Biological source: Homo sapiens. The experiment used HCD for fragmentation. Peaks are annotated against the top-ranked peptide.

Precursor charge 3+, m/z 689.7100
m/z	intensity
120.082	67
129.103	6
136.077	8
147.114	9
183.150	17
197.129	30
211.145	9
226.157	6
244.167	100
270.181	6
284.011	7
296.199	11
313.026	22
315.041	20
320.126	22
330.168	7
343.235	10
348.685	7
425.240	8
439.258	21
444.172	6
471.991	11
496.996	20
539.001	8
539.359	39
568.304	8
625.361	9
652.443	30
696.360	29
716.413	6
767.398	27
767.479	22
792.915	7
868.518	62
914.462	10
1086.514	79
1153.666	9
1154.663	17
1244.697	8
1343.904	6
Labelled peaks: Imm-F at 120.082, y1-H2O at 129.103, y1 at 147.114, a2 at 183.150, internal-PV at 197.129, b2 at 211.145, y2-H2O at 226.157, y2 at 244.167, y5 2+ at 270.181, internal-PVV at 296.199, internal-FGD at 320.126, internal-DLT at 330.168, y3 at 343.235, internal-DLPV at 425.240, b4 at 439.258, internal-DEQA at 444.172, y5 at 539.359, b5 at 568.304, y6 at 652.443, b6 at 696.360, b7 at 767.398, y7 at 767.479, y8 at 868.518, b8 at 914.462, b10 at 1086.514, y11 at 1153.666
Best hit: PLLDEQAFGDLTDLPVVPK - 99%
Elemental formula: C95H151N21O30; Error: +7.1 ppm; Matched intensity: 81%; Stretches of unproven order: P1-L2, L3-D4, G9-D10, P15-V16